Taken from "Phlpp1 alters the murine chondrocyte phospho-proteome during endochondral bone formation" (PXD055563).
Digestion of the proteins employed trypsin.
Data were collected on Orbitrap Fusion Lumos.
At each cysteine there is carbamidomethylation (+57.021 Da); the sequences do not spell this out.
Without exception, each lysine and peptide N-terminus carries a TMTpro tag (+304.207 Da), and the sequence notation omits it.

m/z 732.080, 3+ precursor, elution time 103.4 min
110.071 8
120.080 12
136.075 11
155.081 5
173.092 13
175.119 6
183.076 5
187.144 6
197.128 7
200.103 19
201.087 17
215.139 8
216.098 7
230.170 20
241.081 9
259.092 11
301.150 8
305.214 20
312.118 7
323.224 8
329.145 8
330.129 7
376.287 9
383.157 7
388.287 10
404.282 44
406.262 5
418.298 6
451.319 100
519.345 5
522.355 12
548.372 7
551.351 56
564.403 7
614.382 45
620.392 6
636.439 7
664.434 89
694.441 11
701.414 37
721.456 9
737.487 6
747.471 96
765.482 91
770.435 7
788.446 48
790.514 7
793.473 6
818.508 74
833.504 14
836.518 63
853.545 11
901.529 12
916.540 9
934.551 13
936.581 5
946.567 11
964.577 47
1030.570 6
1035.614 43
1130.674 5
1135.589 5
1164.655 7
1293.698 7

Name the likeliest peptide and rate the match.
VFLTAQAEELSSYK
Est. probability: 99%
Lower-ranked matches: none

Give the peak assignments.
451.319 y1 | 614.382 y2 | 701.414 y3 | 788.446 y4 | 901.529 y5 | 1030.570 y6 | 404.282 b1 | 551.351 b2 | 664.434 b3 | 765.482 b4 | 836.518 b5 | 964.577 b6 | 1035.614 b7 | 1164.655 b8 | 1293.698 b9 | 770.435 y4-H2O | 747.471 b4-H2O | 818.508 b5-H2O | 946.567 b6-H2O | 376.287 a1 | 636.439 a3 | 737.487 a4 | 936.581 a6 | 155.081 int(TA-H2O) | 173.092 int(TA) | 183.076 int(AE-H2O) | 187.144 int(LT-CO) | 197.128 int(LT-H2O) | 200.103 int(AQ) | 201.087 int(AE) | 215.139 int(LT) | 241.081 int(EE-H2O) | 259.092 int(EE) | 301.150 int(TAQ) | 312.118 int(AEE-H2O) | 329.145 int(QAE) | 330.129 int(AEE) | 120.080 imm(F) | 136.075 imm(Y) | 305.214 intact tag